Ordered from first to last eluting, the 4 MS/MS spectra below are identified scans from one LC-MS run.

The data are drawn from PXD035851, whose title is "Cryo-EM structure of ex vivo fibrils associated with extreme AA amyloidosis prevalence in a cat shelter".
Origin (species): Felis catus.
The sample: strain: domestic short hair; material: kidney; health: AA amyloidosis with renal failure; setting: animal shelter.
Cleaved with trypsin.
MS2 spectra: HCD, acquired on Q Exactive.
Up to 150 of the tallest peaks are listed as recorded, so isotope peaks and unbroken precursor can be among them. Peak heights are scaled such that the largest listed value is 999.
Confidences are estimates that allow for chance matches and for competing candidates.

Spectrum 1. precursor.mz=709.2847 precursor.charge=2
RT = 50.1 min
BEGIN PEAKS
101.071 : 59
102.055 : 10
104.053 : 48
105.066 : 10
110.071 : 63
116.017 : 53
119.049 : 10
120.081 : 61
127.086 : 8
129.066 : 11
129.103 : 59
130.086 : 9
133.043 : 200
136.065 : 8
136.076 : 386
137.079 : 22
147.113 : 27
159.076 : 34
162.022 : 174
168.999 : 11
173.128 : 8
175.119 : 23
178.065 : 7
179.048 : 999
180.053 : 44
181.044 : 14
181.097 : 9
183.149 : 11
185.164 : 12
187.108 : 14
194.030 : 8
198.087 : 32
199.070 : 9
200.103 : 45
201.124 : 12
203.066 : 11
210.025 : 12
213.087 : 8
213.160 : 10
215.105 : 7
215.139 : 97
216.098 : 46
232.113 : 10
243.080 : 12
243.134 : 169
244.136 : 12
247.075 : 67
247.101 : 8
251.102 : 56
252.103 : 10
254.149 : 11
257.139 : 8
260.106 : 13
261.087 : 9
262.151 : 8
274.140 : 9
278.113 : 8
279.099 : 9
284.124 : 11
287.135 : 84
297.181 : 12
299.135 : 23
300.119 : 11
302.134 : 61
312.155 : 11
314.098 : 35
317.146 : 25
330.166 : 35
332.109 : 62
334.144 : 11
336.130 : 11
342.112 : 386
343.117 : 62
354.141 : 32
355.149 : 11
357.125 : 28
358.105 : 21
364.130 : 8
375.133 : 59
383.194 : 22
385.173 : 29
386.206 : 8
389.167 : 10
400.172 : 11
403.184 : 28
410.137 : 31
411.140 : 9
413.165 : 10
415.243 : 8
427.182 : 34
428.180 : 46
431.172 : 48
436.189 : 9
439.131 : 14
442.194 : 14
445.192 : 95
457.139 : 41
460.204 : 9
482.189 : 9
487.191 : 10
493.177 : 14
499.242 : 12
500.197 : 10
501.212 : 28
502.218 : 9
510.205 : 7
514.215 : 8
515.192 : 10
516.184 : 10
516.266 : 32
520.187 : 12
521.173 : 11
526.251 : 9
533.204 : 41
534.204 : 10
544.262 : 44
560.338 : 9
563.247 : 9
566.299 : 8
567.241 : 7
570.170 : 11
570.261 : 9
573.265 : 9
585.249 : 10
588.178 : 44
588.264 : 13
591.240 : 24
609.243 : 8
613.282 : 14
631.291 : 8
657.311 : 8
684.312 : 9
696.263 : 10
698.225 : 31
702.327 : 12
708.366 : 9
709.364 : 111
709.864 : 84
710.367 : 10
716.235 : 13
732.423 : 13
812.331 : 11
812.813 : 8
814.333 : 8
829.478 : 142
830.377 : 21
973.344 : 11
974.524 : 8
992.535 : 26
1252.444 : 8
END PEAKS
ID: LESDVSAQMDYC(+57.02) (0.99)
Peaks accounted for: 101.071 -> immonium Q; 102.055 -> immonium E; 104.053 -> immonium M; 133.043 -> immonium C(cam); 136.076 -> immonium Y; 137.079 -> immonium Y iso1; 159.076 -> internal SA; 179.048 -> y1; 180.053 -> y1 iso1; 187.108 -> internal VS; 200.103 -> internal AQ; 203.066 -> internal SD; 215.105 -> internal DV; 215.139 -> a2; 232.113 -> internal QM-CO; 243.134 -> b2; 244.136 -> b2 iso1; 247.075 -> internal MD; 251.102 -> internal DY-CO; 252.103 -> internal DY-CO iso1; 260.106 -> internal QM; 279.099 -> internal DY; 284.124 -> internal SDV-H2O; 287.135 -> internal SAQ; 302.134 -> internal SDV; 312.155 -> b3-H2O; 314.098 -> internal ESD-H2O; 330.166 -> b3; 332.109 -> internal ESD; 342.112 -> y2; 343.117 -> y2 iso1; 375.133 -> internal QMD; 386.206 -> internal VSAQ; 389.167 -> internal SDVS; 410.137 -> internal MDY; 411.140 -> internal MDY iso1; 427.182 -> b4-H2O; 439.131 -> y3-H2O; 445.192 -> b4; 457.139 -> y3; 516.266 -> a5; 526.251 -> b5-H2O; 544.262 -> b5; 570.170 -> y4-H2O; 588.178 -> y4; 613.282 -> b6-H2O; 631.291 -> b6; 698.225 -> y5-H2O; 702.327 -> b7; 716.235 -> y5

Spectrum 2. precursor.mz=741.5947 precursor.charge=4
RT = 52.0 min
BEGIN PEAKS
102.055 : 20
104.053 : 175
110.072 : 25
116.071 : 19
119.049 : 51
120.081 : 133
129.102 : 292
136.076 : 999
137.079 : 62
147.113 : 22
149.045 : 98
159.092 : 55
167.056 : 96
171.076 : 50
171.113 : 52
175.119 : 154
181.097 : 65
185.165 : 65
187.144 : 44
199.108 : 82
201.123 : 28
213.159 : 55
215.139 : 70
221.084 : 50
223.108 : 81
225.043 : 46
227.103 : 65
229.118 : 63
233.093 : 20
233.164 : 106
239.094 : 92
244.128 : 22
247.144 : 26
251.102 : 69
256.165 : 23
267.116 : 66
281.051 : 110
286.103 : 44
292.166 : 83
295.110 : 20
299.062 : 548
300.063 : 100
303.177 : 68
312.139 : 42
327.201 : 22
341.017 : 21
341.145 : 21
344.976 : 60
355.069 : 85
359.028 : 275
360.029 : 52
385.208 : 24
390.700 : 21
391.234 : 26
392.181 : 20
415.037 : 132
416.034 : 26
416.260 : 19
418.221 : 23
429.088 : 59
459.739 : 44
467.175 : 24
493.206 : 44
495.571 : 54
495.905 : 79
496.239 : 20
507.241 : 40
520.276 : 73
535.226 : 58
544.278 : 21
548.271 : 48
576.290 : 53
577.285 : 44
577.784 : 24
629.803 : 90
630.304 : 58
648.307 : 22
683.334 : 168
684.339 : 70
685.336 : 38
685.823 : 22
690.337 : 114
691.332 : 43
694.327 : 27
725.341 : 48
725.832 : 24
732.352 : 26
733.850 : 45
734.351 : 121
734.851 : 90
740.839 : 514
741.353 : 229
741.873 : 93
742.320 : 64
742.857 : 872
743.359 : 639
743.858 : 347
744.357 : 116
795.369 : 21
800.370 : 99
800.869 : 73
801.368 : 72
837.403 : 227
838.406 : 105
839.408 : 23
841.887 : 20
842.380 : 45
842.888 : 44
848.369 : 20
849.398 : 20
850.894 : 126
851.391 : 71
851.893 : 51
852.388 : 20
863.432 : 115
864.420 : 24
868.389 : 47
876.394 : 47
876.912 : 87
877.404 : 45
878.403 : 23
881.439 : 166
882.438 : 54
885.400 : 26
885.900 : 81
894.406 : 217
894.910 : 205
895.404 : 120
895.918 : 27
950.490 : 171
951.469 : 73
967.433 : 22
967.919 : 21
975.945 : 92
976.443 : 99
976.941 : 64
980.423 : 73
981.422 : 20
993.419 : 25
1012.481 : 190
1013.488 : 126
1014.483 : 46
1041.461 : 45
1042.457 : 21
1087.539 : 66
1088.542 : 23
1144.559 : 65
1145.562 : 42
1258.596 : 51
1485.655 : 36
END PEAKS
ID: YKVEYPTMYSTDPENGHLFNC(+57.02)IQR via the M+1 peak (0.99)
Peaks accounted for: 102.055 -> immonium E; 104.053 -> immonium M; 110.072 -> immonium H; 120.081 -> immonium F; 136.076 -> immonium Y; 137.079 -> immonium Y iso1; 171.113 -> internal PT-CO; 175.119 -> y1; 181.097 -> internal PT-H2O; 199.108 -> internal PT; 201.123 -> internal VE-CO; 223.108 -> internal YS-CO; 227.103 -> internal PE; 229.118 -> internal VE; 233.093 -> internal TM; 251.102 -> internal YS; 267.116 -> internal MY-CO; 292.166 -> b2; 295.110 -> internal MY; 303.177 -> y2; 341.145 -> internal PEN; 390.700 -> b6++; 391.234 -> b3; 392.181 -> internal VEY; 416.260 -> y3; 467.175 -> internal YSTD; 495.571 -> y12+++; 495.905 -> y12+++ iso1; 496.239 -> y12+++ iso2; 520.276 -> b4; 535.226 -> internal PENGH; 544.278 -> y8++; 576.290 -> y4; 629.803 -> y10++; 630.304 -> y10++ iso1; 648.307 -> internal PENGHL; 683.334 -> b5; 684.339 -> b5 iso1; 685.823 -> y11-NH3++; 690.337 -> y5; 694.327 -> y11++; 733.850 -> y12-H2O++; 734.351 -> y12-NH3++; 734.851 -> y12-NH3++ iso1; 800.370 -> y13++; 800.869 -> y13++ iso1; 801.368 -> y13++ iso2; 837.403 -> y6; 838.406 -> y6 iso1; 839.408 -> y6 iso2; 841.887 -> y14-H2O++; 842.380 -> y14-NH3++; 842.888 -> y14-NH3++ iso1; 850.894 -> y14++; 851.391 -> y14++ iso1; 851.893 -> y14++ iso2; 852.388 -> y14++ iso3; 863.432 -> b7-H2O; 864.420 -> b7-NH3; 881.439 -> b7; 882.438 -> b7 iso1; 885.400 -> y15-H2O++; 885.900 -> y15-NH3++; 894.406 -> y15++; 894.910 -> y15++ iso1; 895.404 -> y15++ iso2; 950.490 -> y7; 967.433 -> y16-NH3++; 975.945 -> y16++; 976.443 -> y16++ iso1; 976.941 -> y16++ iso2; 1012.481 -> b8; 1013.488 -> b8 iso1; 1014.483 -> b8 iso2; 1041.461 -> y17++; 1087.539 -> y8; 1088.542 -> y8 iso1; 1144.559 -> y9; 1145.562 -> y9 iso1; 1258.596 -> y10

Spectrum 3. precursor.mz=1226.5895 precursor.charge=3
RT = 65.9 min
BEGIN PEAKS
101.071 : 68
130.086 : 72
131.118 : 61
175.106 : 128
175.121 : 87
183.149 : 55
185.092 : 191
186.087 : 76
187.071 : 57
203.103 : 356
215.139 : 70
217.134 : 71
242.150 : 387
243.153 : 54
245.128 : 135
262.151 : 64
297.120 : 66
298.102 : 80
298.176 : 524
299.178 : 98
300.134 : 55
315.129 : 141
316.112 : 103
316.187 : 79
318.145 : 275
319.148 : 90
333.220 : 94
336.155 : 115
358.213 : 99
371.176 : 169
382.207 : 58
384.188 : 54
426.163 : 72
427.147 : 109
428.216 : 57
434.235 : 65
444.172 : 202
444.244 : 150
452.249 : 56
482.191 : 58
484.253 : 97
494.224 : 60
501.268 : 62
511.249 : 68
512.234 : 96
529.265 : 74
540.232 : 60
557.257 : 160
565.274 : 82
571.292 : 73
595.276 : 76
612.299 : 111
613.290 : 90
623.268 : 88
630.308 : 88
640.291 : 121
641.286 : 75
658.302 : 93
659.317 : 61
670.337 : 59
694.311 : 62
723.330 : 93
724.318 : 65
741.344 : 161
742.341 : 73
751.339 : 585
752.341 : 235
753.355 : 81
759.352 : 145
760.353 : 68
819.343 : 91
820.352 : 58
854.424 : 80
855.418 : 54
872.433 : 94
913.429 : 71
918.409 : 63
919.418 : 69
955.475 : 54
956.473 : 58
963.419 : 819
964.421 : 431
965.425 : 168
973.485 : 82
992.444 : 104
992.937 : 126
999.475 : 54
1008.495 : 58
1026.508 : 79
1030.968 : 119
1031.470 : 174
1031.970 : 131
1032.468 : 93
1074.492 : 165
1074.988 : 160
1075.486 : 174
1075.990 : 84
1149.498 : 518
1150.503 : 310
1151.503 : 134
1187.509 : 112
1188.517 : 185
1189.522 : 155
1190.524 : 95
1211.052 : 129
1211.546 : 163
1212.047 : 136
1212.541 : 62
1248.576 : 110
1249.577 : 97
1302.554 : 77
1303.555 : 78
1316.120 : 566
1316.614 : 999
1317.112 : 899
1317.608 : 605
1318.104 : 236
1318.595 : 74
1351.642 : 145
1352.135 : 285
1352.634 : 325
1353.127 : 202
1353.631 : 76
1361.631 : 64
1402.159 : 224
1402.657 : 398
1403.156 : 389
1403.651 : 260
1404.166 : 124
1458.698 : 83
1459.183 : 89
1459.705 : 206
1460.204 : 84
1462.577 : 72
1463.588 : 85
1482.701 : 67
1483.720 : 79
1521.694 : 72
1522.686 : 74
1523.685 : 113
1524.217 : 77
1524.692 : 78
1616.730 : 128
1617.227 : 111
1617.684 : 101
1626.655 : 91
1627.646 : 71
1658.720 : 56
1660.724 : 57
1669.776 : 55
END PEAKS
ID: TTIQGEEITAPIC(+57.02)ISPTGFHC(+57.02)LVWPDGEMSTAR via the M+3 peak (0.99)
Peaks accounted for: 101.071 -> immonium Q; 175.106 -> a2; 175.121 -> y1; 185.092 -> b2-H2O; 186.087 -> internal QG; 187.071 -> internal GE; 203.103 -> b2; 215.139 -> internal TI; 242.150 -> internal IQ; 243.153 -> internal IQ iso1; 297.120 -> internal QGE-H2O; 298.102 -> internal GEE-H2O; 298.176 -> b3-H2O; 299.178 -> b3-H2O iso1; 315.129 -> internal QGE; 316.112 -> internal GEE; 316.187 -> b3; 371.176 -> internal PIC(+57.02); 428.216 -> internal IQGE; 434.235 -> y4; 444.172 -> internal QGEE; 444.244 -> b4; 501.268 -> b5; 565.274 -> y5; 571.292 -> internal PIC(+57.02)IS; 612.299 -> b6-H2O; 613.290 -> b6-NH3; 630.308 -> b6; 694.311 -> y6; 741.344 -> b7-H2O; 742.341 -> b7-H2O iso1; 751.339 -> y7; 752.341 -> y7 iso1; 759.352 -> b7; 760.353 -> b7 iso1; 854.424 -> b8-H2O; 872.433 -> b8; 955.475 -> b9-H2O; 956.473 -> b9-H2O iso1; 963.419 -> y9; 964.421 -> y9 iso1; 965.425 -> y9 iso2; 973.485 -> b9; 1026.508 -> b10-H2O; 1030.968 -> y18++; 1031.470 -> y18++ iso1; 1031.970 -> y18++ iso2; 1032.468 -> y18++ iso3; 1074.492 -> y19++; 1074.988 -> y19++ iso1; 1075.486 -> y19++ iso2; 1075.990 -> y19++ iso3; 1149.498 -> y10; 1150.503 -> y10 iso1; 1151.503 -> y10 iso2; 1211.052 -> y21++; 1211.546 -> y21++ iso1; 1212.047 -> y21++ iso2; 1212.541 -> y21++ iso3; 1248.576 -> y11; 1249.577 -> y11 iso1; 1316.120 -> y23++; 1316.614 -> y23++ iso1; 1317.112 -> y23++ iso2; 1317.608 -> y23++ iso3; 1351.642 -> y24++; 1352.135 -> y24++ iso1; 1352.634 -> y24++ iso2; 1353.127 -> y24++ iso3; 1402.159 -> y25++; 1402.657 -> y25++ iso1; 1403.156 -> y25++ iso2; 1403.651 -> y25++ iso3; 1458.698 -> y26++; 1482.701 -> b27-NH3++; 1521.694 -> y13; 1522.686 -> y13 iso1; 1523.685 -> y13 iso2; 1524.692 -> y13 iso3; 1658.720 -> y14

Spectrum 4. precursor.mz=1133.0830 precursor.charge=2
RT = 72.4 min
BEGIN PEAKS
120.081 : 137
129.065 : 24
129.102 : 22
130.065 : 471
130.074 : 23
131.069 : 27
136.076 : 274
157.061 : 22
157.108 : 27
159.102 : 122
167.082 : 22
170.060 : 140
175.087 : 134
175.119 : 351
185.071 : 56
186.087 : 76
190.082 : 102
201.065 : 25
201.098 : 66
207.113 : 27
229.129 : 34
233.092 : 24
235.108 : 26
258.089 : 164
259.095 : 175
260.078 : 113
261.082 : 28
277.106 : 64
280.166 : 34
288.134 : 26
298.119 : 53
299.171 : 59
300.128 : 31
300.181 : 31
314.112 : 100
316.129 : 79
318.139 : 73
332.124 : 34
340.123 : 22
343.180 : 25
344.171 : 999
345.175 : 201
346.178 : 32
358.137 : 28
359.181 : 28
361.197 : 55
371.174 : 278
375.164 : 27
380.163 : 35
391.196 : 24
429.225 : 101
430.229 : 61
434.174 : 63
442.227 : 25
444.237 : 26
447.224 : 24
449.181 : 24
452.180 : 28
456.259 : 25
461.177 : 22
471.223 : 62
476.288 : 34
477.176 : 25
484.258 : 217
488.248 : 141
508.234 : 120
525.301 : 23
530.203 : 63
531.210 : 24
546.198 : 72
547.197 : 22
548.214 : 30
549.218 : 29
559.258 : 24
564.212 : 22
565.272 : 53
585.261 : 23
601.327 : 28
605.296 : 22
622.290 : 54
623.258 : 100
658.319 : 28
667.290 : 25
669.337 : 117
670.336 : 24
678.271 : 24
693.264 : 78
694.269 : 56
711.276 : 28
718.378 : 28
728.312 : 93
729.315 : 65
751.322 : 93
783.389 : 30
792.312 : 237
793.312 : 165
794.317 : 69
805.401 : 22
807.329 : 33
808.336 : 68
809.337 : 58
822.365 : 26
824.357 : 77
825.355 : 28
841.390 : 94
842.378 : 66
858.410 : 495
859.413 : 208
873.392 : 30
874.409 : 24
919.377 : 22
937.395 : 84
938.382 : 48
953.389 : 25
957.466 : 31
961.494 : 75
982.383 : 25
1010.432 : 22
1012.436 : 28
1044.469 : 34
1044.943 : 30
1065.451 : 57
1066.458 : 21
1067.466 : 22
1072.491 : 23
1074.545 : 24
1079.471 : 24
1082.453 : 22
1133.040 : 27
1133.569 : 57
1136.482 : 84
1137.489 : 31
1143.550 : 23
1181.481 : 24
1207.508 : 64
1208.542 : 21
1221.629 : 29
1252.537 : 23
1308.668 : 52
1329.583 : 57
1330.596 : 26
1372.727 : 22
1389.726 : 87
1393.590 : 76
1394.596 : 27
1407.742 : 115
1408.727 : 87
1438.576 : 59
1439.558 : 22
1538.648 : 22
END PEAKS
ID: GLYGIKDDVFLSVPC(+57.02)ILGQNG (0.99)
Peaks accounted for: 120.081 -> immonium F; 136.076 -> immonium Y; 190.082 -> y2; 299.171 -> internal LGQ; 300.128 -> y3-H2O; 318.139 -> y3; 358.137 -> y4-NH3; 371.174 -> internal PC(+57.02)I; 375.164 -> y4; 391.196 -> b4; 471.223 -> y5-NH3; 484.258 -> internal PC(+57.02)IL; 488.248 -> y5; 601.327 -> y6; 669.337 -> internal PC(+57.02)ILGQ; 670.336 -> internal PC(+57.02)ILGQ iso1; 841.390 -> y8-NH3; 858.410 -> y8; 859.413 -> y8 iso1; 957.466 -> y9; 961.494 -> b9; 1221.629 -> b11; 1308.668 -> b12; 1389.726 -> b13-H2O; 1407.742 -> b13